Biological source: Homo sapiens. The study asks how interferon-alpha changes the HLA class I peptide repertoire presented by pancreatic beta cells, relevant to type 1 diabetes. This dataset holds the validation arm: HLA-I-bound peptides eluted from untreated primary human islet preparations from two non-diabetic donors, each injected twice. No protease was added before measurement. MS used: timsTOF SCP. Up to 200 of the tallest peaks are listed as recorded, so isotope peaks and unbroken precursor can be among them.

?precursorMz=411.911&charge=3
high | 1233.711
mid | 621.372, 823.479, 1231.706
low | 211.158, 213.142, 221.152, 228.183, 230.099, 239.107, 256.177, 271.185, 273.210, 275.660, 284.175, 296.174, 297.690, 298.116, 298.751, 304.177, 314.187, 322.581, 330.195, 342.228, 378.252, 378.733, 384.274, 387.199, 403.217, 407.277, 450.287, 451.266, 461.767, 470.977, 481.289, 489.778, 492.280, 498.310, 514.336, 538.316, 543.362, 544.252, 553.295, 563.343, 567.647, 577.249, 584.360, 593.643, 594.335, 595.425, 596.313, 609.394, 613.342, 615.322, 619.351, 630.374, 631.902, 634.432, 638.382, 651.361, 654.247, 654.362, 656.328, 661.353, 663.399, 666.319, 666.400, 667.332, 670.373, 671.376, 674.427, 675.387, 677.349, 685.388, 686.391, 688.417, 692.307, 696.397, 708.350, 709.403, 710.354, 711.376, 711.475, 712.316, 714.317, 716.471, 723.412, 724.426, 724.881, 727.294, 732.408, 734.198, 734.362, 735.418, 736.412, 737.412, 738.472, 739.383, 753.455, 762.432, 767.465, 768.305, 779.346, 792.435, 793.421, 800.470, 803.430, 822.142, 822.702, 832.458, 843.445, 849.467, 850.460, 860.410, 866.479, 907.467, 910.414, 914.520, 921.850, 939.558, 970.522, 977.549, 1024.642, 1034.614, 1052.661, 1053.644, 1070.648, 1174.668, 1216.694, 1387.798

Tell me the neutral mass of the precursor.
(m/z − 1.00728) × 3 = 1232.711 Da.

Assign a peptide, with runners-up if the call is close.
RVKGGDGIRIY [very high]

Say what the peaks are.
221.152 b4(2+), 228.183 a2, 256.177 b2, 384.274 b3, 451.266 y3, 461.767 b9-NH3(2+), 481.289 b5-NH3, 489.778 y9(2+), 498.310 b5, 596.313 b6-NH3, 613.342 b6, 621.372 y5, 670.373 b7, 671.376 b7 M+1, 736.412 y6, 737.412 y6 M+1, 793.421 y7, 832.458 y8-H2O, 850.460 y8, 939.558 b9, 1024.642 a10, 1034.614 b10-H2O, 1052.661 b10, 1233.711 parent

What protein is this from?
LIM and cysteine-rich domains protein 1 (LMCD1, Q9NZU5), residues 84 to 94.

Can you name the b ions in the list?
b2, b3, b4, b5, b6, b7, b9 and b10.

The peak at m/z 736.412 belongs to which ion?
m/z 736.412 is assigned as y6, that is, the last 6 residues (DGIRIY), charge 1+.

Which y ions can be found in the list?
y3, y5, y6, y7, y8 and y9.